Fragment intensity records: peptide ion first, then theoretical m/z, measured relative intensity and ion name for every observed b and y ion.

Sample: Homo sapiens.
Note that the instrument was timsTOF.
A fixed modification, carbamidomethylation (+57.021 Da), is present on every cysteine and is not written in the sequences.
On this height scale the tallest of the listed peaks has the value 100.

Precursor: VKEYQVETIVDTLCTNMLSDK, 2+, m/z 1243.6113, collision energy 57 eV
1182.549 | 64 [y10]
1081.502 | 100 [y9]
968.418 | 82 [y8]
747.404 | 72 [b6]
707.339 | 65 [y6]
593.296 | 59 [y5]
520.277 | 62 [b4]
357.213 | 99 [b3]

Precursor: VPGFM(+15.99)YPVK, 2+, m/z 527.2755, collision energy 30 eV
857.423 | 71 [y7]
800.401 | 31 [y6]
653.333 | 27 [y5]
401.218 | 100 [b4]
343.234 | 64 [y3]

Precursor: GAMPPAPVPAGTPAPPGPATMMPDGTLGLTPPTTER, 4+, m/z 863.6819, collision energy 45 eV
1047.529 | 31 [b12]
971.516 | 33 [y9]
914.494 | 31 [y8]
909.442 | 96 [y17(2+)]
801.410 | 18 [y7]
721.370 | 46 [b8]
700.362 | 100 [y6]
603.310 | 38 [y5]
593.327 | 54 [y11(2+)]
350.685 | 92 [y6(2+)]
304.162 | 17 [y2]

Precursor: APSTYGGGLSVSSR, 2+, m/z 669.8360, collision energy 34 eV
1170.575 | 78 [y12]
1164.553 | 37 [b13]
990.489 | 35 [b11]
982.495 | 94 [y10]
819.432 | 21 [y9]
634.283 | 77 [b7]
349.183 | 89 [y3]
175.119 | 100 [y1]

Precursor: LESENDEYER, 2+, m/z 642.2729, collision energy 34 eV
1170.455 | 51 [y9]
1041.412 | 100 [y8]
954.380 | 52 [y7]
825.337 | 69 [y6]
711.294 | 40 [y5]
596.267 | 55 [y4]
467.225 | 61 [y3]
330.166 | 51 [b3]
304.162 | 50 [y2]

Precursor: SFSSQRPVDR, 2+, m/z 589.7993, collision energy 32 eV
1004.480 | 100 [b9]
944.491 | 73 [y8]
889.453 | 57 [b8]
857.459 | 56 [y7]
770.427 | 45 [y6]
693.331 | 52 [b6]
642.368 | 30 [y5]
537.230 | 39 [b5]
486.267 | 85 [y4]
409.172 | 88 [b4]
389.214 | 60 [y3]
322.140 | 79 [b3]
235.108 | 98 [b2]

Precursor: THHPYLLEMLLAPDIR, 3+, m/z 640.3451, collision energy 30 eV
1235.624 | 16 [b10]
1122.540 | 23 [b9]
1057.571 | 6 [y9]
991.500 | 24 [b8]
928.528 | 25 [y8]
862.457 | 39 [b7]
797.488 | 35 [y7]
749.373 | 45 [b6]
684.404 | 95 [y6]
636.289 | 5 [b5]
571.320 | 88 [y5]
561.774 | 44 [b9(2+)]
500.283 | 50 [y4]
496.253 | 100 [b8(2+)]
431.732 | 65 [b7(2+)]
403.230 | 50 [y3]
376.173 | 50 [b3]
288.203 | 22 [y2]

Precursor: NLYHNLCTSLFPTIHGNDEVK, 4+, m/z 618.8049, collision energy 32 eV
1109.559 | 81 [y10]
1012.506 | 55 [y9]
915.414 | 44 [b7]
911.458 | 42 [y8]
798.374 | 26 [y7]
779.399 | 58 [y14(2+)]
755.383 | 100 [b6]
642.299 | 19 [b5]
628.817 | 67 [y11(2+)]
555.283 | 69 [y10(2+)]

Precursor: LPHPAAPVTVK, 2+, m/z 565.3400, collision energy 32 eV
919.536 | 43 [y9]
884.499 | 45 [b9]
783.451 | 33 [b8]
782.477 | 84 [y8]
685.424 | 100 [y7]
614.387 | 91 [y6]
587.330 | 32 [b6]
543.350 | 54 [y5]
348.203 | 68 [b3]
347.229 | 36 [y3]

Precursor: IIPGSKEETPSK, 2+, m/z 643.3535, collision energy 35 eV
1059.532 | 50 [y10]
962.479 | 44 [y9]
905.457 | 69 [y8]
818.425 | 75 [y7]
690.330 | 59 [y6]
432.245 | 100 [y4]
331.198 | 99 [y3]

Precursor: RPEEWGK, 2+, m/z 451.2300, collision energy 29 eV
755.347 | 43 [b6]
745.352 | 23 [y6]
698.326 | 21 [b5]
648.299 | 7 [y5]
519.256 | 16 [y4]
512.246 | 100 [b4]
390.214 | 12 [y3]
383.204 | 29 [b3]
254.161 | 39 [b2]
204.134 | 30 [y2]

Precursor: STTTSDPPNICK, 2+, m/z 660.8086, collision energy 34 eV
1132.530 | 4 [y10]
1031.483 | 29 [y9]
1014.474 | 9 [b10]
930.435 | 12 [y8]
843.403 | 15 [y7]
728.376 | 100 [y6]
631.323 | 34 [y5]
593.241 | 14 [b6]
534.270 | 44 [y4]
420.228 | 22 [y3]
391.182 | 22 [b4]
307.143 | 18 [y2]

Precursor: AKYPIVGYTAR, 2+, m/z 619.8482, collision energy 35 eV
1167.652 | 12 [y10]
1039.557 | 52 [y9]
876.494 | 41 [y8]
779.441 | 41 [y7]
672.408 | 46 [b6]
666.357 | 32 [y6]
573.340 | 27 [b5]
567.289 | 69 [y5]
363.203 | 100 [b3]
246.156 | 24 [y2]

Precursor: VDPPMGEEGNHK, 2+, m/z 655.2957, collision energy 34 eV
1095.489 | 45 [y10]
998.436 | 48 [y9]
901.383 | 38 [y8]
770.343 | 100 [y7]
713.321 | 34 [y6]
584.279 | 61 [y5]
540.249 | 52 [b5]
455.236 | 34 [y4]